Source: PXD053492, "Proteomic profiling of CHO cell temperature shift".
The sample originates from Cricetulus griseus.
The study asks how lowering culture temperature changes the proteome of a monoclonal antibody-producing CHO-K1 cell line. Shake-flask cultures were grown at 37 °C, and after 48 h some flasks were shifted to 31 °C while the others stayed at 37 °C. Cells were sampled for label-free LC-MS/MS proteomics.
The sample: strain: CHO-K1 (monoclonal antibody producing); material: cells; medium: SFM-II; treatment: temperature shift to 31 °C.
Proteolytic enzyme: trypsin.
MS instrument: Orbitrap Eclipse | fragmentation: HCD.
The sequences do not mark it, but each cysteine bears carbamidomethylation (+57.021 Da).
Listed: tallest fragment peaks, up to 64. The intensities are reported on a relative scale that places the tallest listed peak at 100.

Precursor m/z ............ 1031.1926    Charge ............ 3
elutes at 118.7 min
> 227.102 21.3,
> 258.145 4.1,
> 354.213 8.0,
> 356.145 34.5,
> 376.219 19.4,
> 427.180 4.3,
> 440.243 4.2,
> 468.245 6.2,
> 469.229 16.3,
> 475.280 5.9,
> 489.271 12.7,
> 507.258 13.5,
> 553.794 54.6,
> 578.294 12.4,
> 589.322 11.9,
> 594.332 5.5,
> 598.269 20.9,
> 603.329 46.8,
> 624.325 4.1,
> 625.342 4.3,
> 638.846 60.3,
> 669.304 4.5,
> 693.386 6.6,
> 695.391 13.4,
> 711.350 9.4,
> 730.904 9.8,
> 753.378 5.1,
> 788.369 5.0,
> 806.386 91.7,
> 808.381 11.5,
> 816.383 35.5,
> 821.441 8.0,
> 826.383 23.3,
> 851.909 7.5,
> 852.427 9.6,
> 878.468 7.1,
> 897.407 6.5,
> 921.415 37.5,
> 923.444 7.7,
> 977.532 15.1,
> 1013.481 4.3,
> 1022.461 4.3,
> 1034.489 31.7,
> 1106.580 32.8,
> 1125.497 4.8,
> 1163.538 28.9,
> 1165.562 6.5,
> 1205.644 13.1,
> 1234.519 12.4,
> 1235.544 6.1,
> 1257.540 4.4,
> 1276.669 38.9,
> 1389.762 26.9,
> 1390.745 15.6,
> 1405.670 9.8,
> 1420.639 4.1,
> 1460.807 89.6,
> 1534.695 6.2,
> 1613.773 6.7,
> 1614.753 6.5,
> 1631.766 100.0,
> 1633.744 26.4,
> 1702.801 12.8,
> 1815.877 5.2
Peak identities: 227.102 (internal-PE), 258.145 (y2-NH3), 354.213 (b4), 356.145 (internal-PEE), 376.219 (y3), 427.180 (internal-APEE), 468.245 (internal-PELQ), 469.229 (internal-PEEL), 489.271 (b10(2+)), 507.258 (y4), 553.794 (b11(2+)), 578.294 (y5), 594.332 (b12-H2O(2+)), 598.269 (internal-PEELE), 603.329 (b12(2+)), 638.846 (b13(2+)), 693.386 (b7), 695.391 (b14(2+)), 711.350 (internal-PEELEL), 730.904 (b15(2+)), 788.369 (y7-H2O), 806.386 (y7), 816.383 (y14(2+)), 821.441 (b8), 851.909 (y15(2+)), 878.468 (b9), 921.415 (y8), 977.532 (b10), 1034.489 (y9), 1106.580 (b11), 1163.538 (y10), 1205.644 (b12), 1276.669 (b13), 1389.762 (b14), 1405.670 (y12), 1460.807 (b15), 1534.695 (y13), 1613.773 (y14-H2O), 1614.753 (y14-NH3), 1631.766 (y14), 1702.801 (y15), 1815.877 (y16)
Top hit: KGPAPELQGVEVALAPEELELDPMAMTQK
Certainty: 0.99
Could also be: nothing close
Modifications: none
Formula: C135H223N33O45S2
Monoisotopic mass: 3090.5617 Da
Precursor mass error: -1.9 ppm
Matched intensity: 84%
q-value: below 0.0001
Observed mass: 3090.556 Da
Stretches of unproven order: K1-A4, P5-L7, E18-L19, P23-M24, T27-K29